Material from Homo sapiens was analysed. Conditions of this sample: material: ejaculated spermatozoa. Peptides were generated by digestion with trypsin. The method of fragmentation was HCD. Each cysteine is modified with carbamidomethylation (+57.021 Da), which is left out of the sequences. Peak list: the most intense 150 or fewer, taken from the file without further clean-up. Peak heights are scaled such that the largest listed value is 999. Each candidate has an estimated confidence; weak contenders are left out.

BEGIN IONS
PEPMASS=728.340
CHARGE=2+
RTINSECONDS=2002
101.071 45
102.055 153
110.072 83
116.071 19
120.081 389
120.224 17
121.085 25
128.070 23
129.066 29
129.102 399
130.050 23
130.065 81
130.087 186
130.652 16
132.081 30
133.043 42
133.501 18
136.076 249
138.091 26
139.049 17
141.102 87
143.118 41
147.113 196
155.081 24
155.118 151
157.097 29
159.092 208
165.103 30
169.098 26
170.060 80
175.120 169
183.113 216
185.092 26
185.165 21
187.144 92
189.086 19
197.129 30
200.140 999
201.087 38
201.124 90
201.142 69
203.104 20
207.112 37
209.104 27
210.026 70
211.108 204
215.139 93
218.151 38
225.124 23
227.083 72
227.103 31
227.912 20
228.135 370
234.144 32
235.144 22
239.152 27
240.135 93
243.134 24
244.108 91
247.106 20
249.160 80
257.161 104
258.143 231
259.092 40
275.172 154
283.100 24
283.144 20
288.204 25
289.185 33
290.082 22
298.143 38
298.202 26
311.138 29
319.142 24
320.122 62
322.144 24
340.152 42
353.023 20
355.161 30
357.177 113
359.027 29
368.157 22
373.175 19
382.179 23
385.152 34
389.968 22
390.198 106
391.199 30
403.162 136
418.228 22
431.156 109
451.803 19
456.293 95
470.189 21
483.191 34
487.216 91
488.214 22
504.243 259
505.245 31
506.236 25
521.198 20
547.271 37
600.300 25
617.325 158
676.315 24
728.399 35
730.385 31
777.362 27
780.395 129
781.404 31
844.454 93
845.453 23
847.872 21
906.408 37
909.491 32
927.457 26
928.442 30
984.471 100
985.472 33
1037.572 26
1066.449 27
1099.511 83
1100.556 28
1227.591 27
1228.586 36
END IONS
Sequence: NLEN[Deamidated]GFYINDQK
Estimated confidence: high
Not ruled out: n/a
Calculated monoisotopic mass: 1454.6678 Da
Share of listed intensity explained: 58%
Backbone bonds with an ion: 10 of 11
Protein: Coiled-coil domain-containing protein 175 (CCDC175, P0C221)
Neutral mass: 1454.665 Da
Ion assignments: imm Q at 101.07 | imm E at 102.06 | imm F at 120.08 | imm F 13C at 121.09 | y1-H2O+ at 129.10 | y1-NH3+ at 130.09 | imm Y at 136.08 | y1+ at 147.11 | a2+ at 200.14 | a2+ 13C at 201.14 | b2-NH3+ at 211.11 | LE-CO internal at 215.14 | LE-H2O internal at 225.12 | b2+ at 228.14 | LE internal at 243.13 | y2-H2O+ at 257.16 | y2-NH3+ at 258.14 | y2+ at 275.17 | FY-CO internal at 283.14 | FY internal at 311.14 | N[Deamidated]GF internal at 320.12 | b3-NH3+ at 340.15 | b3+ at 357.18 | y3-NH3+ at 373.18 | y3+ at 390.20 | YIN internal at 391.20 | N[Deamidated]GFY internal at 483.19 | y4-NH3+ at 487.22 | y4+ at 504.24 | y4+ 13C at 505.25 | y5-NH3+ at 600.30 | y5+ at 617.33 | y6+ at 780.40 | y6+ 13C at 781.40 | y7+ at 927.46 | y8+ at 984.47 | y8+ 13C at 985.47 | y9+ at 1099.51